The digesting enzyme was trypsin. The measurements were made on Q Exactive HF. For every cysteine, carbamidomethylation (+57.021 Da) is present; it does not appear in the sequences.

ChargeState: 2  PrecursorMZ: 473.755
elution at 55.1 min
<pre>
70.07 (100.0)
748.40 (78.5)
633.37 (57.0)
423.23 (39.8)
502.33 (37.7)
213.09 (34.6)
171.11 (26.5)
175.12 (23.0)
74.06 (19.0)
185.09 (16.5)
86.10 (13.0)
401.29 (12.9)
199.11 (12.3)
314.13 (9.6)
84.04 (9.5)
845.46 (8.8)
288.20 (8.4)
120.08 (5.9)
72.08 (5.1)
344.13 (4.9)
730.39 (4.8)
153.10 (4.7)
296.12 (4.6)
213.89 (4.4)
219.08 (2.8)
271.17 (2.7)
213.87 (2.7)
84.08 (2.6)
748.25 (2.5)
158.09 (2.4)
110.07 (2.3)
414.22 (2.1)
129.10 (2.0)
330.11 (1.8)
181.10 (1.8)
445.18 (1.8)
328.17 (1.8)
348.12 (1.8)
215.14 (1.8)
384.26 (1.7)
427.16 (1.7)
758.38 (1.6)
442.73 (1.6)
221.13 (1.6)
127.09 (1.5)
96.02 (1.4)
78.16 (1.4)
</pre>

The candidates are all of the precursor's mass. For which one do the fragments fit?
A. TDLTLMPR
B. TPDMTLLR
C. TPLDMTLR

Option B: TPDMTLLR.

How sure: 0.99
Fragment annotation: 70.07 (imm P) | 74.06 (a1) | 86.10 (imm L/I) | 158.09 (y1-NH3) | 171.11 (a2) | 175.12 (y1) | 181.10 (b2-H2O) | 185.09 (int(PD-CO)) | 199.11 (b2) | 213.09 (int(PD)) | 215.14 (int(TL)) | 271.17 (y2-NH3) | 288.20 (y2) | 296.12 (b3-H2O) | 314.13 (b3) | 330.11 (int(DMT-H2O)) | 344.13 (int(PDM)) | 348.12 (int(DMT)) | 384.26 (y3-NH3) | 401.29 (y3) | 414.22 (y7-H2O++) | 423.23 (y7++) | 427.16 (b4-H2O) | 445.18 (b4) | 502.33 (y4) | 633.37 (y5) | 730.39 (y6-H2O) | 748.40 (y6) | 845.46 (y7)